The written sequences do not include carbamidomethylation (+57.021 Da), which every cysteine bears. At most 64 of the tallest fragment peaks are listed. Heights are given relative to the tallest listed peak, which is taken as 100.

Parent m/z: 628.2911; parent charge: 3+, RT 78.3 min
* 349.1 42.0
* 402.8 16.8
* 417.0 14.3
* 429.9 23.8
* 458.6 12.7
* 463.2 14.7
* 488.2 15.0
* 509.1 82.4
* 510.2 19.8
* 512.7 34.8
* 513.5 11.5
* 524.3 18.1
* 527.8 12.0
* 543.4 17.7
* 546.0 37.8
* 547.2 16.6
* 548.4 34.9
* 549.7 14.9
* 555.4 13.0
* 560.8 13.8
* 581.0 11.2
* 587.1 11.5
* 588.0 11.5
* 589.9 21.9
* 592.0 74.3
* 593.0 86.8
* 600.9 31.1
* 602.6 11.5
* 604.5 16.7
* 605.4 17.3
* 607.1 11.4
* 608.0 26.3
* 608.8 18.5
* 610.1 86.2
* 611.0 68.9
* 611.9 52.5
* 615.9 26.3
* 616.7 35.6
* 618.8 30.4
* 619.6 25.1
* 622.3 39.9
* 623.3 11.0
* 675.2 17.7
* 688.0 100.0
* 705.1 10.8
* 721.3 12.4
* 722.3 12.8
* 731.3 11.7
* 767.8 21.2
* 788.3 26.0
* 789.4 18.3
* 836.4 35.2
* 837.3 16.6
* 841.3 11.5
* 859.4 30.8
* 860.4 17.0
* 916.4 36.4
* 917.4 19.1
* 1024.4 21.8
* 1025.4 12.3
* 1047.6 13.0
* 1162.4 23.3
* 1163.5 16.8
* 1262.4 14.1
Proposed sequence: MTAIEELAGMDVLCSDK (near certain, 99%)
Modified residues: only the fixed ones | Theoretical neutral mass: 1881.8522 Da | Mass error: -0.4 ppm | Matched intensity: 45% | Backbone bonds with an ion: 11 of 16 | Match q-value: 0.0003
Ion assignments: {"349.1": "y3", "417.0": "b4", "458.6": "b9++", "509.1": "y4", "510.2": "y4 iso1", "512.7": "y9++", "524.3": "b10++", "546.0": "b5", "548.4": "y10++", "622.3": "y5", "623.3": "y5 iso1", "675.2": "b6", "688.0": "b13++", "721.3": "y6", "767.8": "b14++", "788.3": "b7", "836.4": "y7", "837.3": "y7 iso1", "859.4": "b8", "860.4": "b8 iso1", "916.4": "b9", "917.4": "b9 iso1", "1024.4": "y9", "1025.4": "y9 iso1", "1162.4": "b11", "1163.5": "b11 iso1"}

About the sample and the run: Cleavage enzyme: trypsin. Which fragmentation method? CID. Fragment m/z values are accurate only to about 0.5.